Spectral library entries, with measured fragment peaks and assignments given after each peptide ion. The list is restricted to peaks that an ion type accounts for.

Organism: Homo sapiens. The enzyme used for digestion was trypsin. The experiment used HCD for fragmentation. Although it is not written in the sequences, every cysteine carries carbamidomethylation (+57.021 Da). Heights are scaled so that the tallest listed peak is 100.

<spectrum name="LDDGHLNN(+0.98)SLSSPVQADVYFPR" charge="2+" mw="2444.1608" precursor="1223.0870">
<mz>510.227 110.071 681.368 538.222 272.170 1191.606 651.306 175.118 623.312 255.143 310.113 195.086 765.347 582.299 1278.639 995.482 1365.668 223.153 880.374 520.212 419.239 867.435 136.075 425.137 251.148 796.397 967.406 112.087 633.295 1565.772</mz>
<intensity>100 80 79 70 37 33 32 25 24 22 21 20 19 17 15 15 14 13 12 12 11 10 9 9 9 9 9 7 7 7</intensity>
<annotation>"a5" "imm H" "y5" "b5" "y2" "y10" "b6" "y1" "a6" "y2-17" "internal DGH" "internal GH" "b7" "y4" "y11" "y8" "y12" "internal HL-28" "b8" "b5-18" "y3" "y7" "imm Y" "internal DDGH" "internal HL" "y6" "b9" "imm R-17" "b6-18" "y14"</annotation>
</spectrum>
Est. probability: 0.95

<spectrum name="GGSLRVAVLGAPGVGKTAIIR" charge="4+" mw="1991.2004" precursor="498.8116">
<mz>506.327 740.452 758.500 641.382 570.355 573.380 712.457 155.084 914.591 171.115 471.274 626.899 1011.646 613.388 175.122 254.153 472.331 857.569 910.559 701.476 143.120 457.800 186.126 722.440 439.274 288.207 270.185 311.176 321.195 541.845 981.600 623.373</mz>
<intensity>100 98 74 72 68 38 38 34 28 26 25 24 23 19 17 13 13 13 12 11 10 9 9 8 8 8 7 7 7 6 6 6</intensity>
<annotation>"y10^2" "b8" "y7" "b7" "y12^2" "y5" "a8" "internal PG" "y9" "internal VA" "b5" "y13^2" "y10" "a7" "y1" "internal PGV" "y4" "y8" "b10" "y6" "internal VA-28" "y9^2" "internal GK" "b8-18" "internal PGVGK" "y2" "internal VAV" "internal PGVG" "b7^2" "y11^2" "b11" "b7-18"</annotation>
</spectrum>
Est. probability: 0.99